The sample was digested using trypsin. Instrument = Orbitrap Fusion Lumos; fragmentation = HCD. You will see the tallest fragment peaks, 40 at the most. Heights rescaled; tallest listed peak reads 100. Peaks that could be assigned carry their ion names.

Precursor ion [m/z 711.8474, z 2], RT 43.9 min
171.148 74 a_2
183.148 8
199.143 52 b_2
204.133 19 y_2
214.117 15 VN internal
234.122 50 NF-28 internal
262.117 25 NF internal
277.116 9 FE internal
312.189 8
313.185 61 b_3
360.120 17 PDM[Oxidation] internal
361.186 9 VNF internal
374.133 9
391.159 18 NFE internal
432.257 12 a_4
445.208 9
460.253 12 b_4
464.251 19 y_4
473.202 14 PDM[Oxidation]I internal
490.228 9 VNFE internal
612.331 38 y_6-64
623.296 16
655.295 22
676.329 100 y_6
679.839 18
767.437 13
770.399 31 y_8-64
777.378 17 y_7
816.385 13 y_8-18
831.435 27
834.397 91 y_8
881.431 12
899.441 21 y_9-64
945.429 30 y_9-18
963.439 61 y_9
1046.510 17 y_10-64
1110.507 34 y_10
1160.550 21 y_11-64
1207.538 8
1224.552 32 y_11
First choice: VVNFEGTPDM[Oxidation]IGK
ID confidence: 99%
Next best: nothing close
Modified residues: oxidation on M10
Formula: C62H99N15O21S
Theoretical neutral mass: 1421.6861 Da
Backbone bonds with an ion: 8 of 12
Residues whose order the peaks leave open: P8-D9, M10-I11, G12-K13